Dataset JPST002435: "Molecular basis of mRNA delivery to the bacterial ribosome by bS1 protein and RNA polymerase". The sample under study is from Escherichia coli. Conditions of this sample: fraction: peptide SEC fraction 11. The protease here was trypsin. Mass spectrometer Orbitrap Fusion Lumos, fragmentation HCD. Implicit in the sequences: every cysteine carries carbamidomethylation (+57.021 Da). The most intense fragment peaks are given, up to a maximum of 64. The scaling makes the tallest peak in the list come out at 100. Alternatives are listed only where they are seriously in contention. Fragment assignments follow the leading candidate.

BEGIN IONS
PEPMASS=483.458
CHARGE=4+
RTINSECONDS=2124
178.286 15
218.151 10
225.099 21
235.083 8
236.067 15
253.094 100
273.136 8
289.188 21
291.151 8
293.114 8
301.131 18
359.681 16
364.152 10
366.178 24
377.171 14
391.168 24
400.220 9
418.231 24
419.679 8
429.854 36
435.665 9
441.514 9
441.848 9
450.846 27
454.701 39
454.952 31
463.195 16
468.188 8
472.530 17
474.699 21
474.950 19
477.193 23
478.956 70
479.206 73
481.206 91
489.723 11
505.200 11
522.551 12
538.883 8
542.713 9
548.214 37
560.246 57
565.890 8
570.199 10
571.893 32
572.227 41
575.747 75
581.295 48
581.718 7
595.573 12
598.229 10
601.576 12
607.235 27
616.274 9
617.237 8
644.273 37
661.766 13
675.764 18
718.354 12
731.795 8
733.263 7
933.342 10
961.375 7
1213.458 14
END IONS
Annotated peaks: 218.151 [y_2 +AK] | 289.188 [y_3 +A] | 418.231 [y_4 +E] | 581.295 [y_5 +Y] | 291.151 [y_5++] | 718.354 [y_6 +H] | 359.681 [y_6++] | 489.723 [y_8++ +ME] | 575.747 [y_10++ +GD] | 429.854 [y_11+++ +H] | 522.551 [y_13+++ +DY] | 560.246 [y_14+++ +L] | 454.701 [y_15++++ +H] | 253.094 [b_2 +DH] | 366.178 [b_3 +L] | 481.206 [b_4 +D] | 644.273 [b_5 +Y] | 391.168 [b_6++ +H] | 419.679 [b_7++ +G] | 477.193 [b_8++ +D] | 542.713 [b_9++ +M] | 1213.458 [b_10 +E] | 607.235 [b_10++] | 675.764 [b_11++ +H] | 450.846 [b_11+++] | 505.200 [b_12+++ +Y] | 548.214 [b_13+++ +E] | 571.893 [b_14+++ +A] | 595.573 [b_15+++ +A] | 400.220 [y_4-H2O] | 235.083 [b_2-H2O] | 463.195 [b_4-H2O] | 468.188 [b_8-H2O++] | 598.229 [b_10-H2O++] | 225.099 [a_2] | 616.274 [a_5] | 478.956 [prec-H2O++++] | 479.206 [prec-NH3++++] | 273.136 [int YH-CO] | 293.114 [int YE] | 301.131 [int YH] | 364.152 [int YEA] | 454.952 [y_15++++ 13C] | 572.227 [b_14+++ 13C]
Putative peptide: DHLDYHGDMEHYEAAK
Chance of being right: 0.99
Molecular formula: C83H115N23O29S
Calculated mass: 1929.7952 Da
From protein: UDP-N-acetylmuramoyl-L-alanyl-D-glutamate--2,6-diaminopimelate ligase (murE, Q8X9Z2)
Residues: 210-225
Observed mass: 1929.803 Da